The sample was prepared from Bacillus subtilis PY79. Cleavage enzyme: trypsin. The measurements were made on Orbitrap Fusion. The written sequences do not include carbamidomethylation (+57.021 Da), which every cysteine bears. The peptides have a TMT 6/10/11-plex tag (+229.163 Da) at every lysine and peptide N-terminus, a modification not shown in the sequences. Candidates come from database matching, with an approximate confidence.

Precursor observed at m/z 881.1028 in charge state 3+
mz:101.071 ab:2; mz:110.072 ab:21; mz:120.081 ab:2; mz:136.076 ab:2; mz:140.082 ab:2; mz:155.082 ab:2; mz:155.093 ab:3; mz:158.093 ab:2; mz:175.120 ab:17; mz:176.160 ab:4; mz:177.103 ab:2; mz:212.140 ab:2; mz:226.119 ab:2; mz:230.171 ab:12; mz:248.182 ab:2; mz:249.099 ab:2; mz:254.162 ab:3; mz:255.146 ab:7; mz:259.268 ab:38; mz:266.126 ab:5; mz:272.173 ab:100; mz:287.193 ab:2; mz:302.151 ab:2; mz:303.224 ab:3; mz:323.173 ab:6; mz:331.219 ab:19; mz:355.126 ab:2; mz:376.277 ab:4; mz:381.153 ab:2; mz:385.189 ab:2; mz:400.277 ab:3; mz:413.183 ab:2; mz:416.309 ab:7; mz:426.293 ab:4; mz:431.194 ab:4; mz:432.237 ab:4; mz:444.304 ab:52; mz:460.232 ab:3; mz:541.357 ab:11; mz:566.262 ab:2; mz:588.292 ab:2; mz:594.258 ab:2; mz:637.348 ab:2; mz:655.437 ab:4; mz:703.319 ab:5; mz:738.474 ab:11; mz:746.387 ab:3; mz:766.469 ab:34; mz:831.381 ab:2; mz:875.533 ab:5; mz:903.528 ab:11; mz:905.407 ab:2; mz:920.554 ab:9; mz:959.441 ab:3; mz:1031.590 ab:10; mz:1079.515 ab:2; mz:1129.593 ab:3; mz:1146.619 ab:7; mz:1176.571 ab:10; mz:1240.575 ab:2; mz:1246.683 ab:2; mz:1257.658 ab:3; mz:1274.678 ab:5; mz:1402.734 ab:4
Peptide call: TLPPQHQNQQPGFEYLM[+15.9949]DPR (95%)
Modifications: oxidation on M17
Elemental formula: C114[13C]4H178N31[15N]O35S
Monoisotopic mass: 2640.2958 Da
Bond coverage: 10 of 19
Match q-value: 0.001
Protein: Uncharacterized oxidoreductase YhxC (yhxC, P40397)
Position in protein: 8-27
Protein's organism: Bacillus subtilis
Identified fragments: y1 +R 175.120, y2 +P 272.173, y10 1240.575, b1 +T 331.219, b2 +L 444.304, b3 +P 541.357, b5 +PQ 766.469, b6 +H 903.528, b7 +Q 1031.590, b9++ +NQ 637.348, y1-NH3 158.093, y2-H2O 254.162, y2-NH3 255.146, y6-CH4SO 746.387, y9-CH4SO 1079.515, b2-H2O 426.293, b18-H2O++ 1176.571, a1 303.224, a2 416.309, a5 738.474, a6 875.533, internal PG 155.082, internal PQ 226.119, internal QH 266.126, internal PGF 302.151, internal PPQ 323.173, internal PGFE 431.194, internal PPQH 460.232, internal PPQHQ 588.292, internal PGFEY 594.258, imm Q 101.071, imm H 110.072, imm F 120.081, imm Y 136.076, tag ion 230.171